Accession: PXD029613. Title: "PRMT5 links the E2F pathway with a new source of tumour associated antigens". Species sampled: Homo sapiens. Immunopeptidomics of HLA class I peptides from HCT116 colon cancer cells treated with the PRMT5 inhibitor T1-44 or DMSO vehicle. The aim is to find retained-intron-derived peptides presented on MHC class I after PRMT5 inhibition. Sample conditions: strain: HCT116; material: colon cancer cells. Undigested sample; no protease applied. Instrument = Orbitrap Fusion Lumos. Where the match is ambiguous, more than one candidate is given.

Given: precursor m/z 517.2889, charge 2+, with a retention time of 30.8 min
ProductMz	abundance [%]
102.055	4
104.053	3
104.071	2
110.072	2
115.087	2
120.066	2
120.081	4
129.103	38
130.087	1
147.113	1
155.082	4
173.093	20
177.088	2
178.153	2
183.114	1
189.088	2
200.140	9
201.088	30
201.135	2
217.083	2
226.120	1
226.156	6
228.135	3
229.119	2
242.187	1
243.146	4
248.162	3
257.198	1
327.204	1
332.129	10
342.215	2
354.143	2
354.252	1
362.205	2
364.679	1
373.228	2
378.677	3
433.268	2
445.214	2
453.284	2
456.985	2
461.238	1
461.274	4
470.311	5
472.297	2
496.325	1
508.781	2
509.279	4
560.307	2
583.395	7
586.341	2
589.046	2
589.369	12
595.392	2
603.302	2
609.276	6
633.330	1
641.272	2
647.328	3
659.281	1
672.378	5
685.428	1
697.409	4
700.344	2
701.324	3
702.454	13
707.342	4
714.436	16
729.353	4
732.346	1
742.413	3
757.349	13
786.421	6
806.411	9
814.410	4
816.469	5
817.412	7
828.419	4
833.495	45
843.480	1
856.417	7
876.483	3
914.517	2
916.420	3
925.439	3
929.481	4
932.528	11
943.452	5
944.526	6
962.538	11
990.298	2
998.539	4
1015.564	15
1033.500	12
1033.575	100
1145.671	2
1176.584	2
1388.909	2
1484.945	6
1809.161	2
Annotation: 120.066 [y1], 248.162 [y2], 362.205 [y3], 461.274 [y4], 589.369 [y5], 702.454 [y6], 833.495 [y7], 962.538 [y8], 201.088 [b2], 332.129 [b3], 445.214 [b4], 672.378 [b6], 786.421 [b7], 914.517 [b8], 102.055 [y1-H2O], 685.428 [y6-NH3], 816.469 [y7-NH3], 944.526 [y8-H2O], 173.093 [a2], 508.781 [p-NH3²⁺], 1033.575 [p], 342.215 [int. KVN], 373.228 [int. MLK], 470.311 [int. KVNK], 472.297 [int. MLKV], 104.053 [M immonium]
Hits:
* AEMLKVNKT, 99%
Formula: C44H80N12O14S | Theoretical neutral mass: 1032.5638 Da | Share of listed intensity explained: 50% | Cleavages seen: 8 of 8 | Taxon: Homo sapiens | Stretches of unproven order: none